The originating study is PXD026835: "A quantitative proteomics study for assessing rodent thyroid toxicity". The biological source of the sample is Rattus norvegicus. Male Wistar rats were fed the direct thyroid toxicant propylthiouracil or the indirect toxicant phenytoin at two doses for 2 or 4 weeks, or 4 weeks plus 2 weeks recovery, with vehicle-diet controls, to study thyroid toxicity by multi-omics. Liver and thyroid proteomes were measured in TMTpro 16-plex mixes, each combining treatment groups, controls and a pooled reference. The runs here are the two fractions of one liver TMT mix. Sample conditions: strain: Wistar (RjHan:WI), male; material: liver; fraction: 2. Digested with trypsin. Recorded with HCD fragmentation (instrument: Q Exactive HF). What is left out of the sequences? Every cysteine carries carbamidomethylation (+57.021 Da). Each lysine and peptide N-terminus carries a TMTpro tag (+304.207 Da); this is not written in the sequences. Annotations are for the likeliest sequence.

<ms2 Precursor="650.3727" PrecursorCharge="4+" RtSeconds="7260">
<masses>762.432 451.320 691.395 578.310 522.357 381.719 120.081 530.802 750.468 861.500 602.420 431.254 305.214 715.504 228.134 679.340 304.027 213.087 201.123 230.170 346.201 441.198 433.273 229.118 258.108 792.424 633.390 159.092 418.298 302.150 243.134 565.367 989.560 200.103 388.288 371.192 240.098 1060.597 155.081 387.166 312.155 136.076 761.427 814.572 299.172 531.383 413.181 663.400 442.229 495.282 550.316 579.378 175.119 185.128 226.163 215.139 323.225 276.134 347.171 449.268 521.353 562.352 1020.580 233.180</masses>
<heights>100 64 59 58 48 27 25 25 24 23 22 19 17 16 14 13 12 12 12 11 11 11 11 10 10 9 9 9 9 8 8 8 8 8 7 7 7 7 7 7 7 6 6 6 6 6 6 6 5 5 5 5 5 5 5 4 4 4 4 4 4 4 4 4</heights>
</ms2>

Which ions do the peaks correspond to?
imm(F) = 120.081, internal LA = 185.128, internal QA = 200.103, internal TV = 201.123, internal EL-CO = 215.139, y1++ = 226.163, internal VQ = 228.134, internal VE = 229.118, internal EQ-H2O = 240.098, internal EL = 243.134, internal EQ = 258.108, internal QF = 276.134, internal AVQ = 299.172, intact tag = 305.214, internal QFA = 347.171, internal LEQ = 371.192, b2-H2O = 431.254, internal QALE = 442.229, b2 = 449.268, y1 = 451.320, y2 = 522.357, a3 = 550.316, b3 = 578.310, y3-H2O = 633.390, a4 = 663.400, b4 = 691.395, y4 = 750.468, y11-NH3++ = 761.427, b5 = 762.432, b6 = 861.500, b7 = 989.560, b8 = 1060.597

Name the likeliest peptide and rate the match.
* SGELAVQALEQFATVVEAK [99%]

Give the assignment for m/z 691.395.
m/z 691.395 is identified as b4, representing the first 4 residues (SGEL), charge 1+.

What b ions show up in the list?
b2, b3, b4, b5, b6, b7 and b8.

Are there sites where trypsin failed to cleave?
No, none.

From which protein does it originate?
Very long-chain specific acyl-CoA dehydrogenase, mitochondrial (Acadvl, P45953), residues 532 to 550.